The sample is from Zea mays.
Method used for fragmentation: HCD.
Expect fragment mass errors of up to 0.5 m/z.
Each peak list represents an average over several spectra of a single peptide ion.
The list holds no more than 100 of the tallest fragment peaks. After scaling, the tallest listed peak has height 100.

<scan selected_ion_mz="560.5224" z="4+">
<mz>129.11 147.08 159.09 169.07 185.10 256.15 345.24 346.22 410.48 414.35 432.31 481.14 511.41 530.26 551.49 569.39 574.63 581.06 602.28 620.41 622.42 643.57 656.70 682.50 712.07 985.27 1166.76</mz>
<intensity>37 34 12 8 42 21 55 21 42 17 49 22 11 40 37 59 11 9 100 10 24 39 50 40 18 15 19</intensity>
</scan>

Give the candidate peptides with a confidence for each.
SNAYTDFHHTVFHIHSPTK (very strong)

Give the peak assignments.
m/z 602.28: y15+++
m/z 569.39: y5
m/z 345.24: y3
m/z 656.70: y16+++
m/z 432.31: y4
m/z 410.48: y7++
m/z 185.10: b2-NH3
m/z 530.26: y13+++
m/z 682.50: y6
m/z 643.57: y11-H2O++
m/z 129.11: y1-H2O
m/z 147.08: y1
m/z 481.14: y12+++
m/z 256.15: b3-NH3
m/z 1166.76: y10
m/z 712.07: y12-H2O++ or y18-H2O+++
m/z 414.35: y4-H2O

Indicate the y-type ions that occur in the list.
y1, y3, y4, y5, y6, y7, y10, y12, y13, y15 and y16.

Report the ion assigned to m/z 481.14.
The peak at m/z 481.14 is y12+++: the last 12 residues (HHTVFHIHSPTK), charge 3+.

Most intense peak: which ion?
The ion y15+++ gives the peak at m/z 602.28; it corresponds to the last 15 residues (TDFHHTVFHIHSPTK), charge 3+.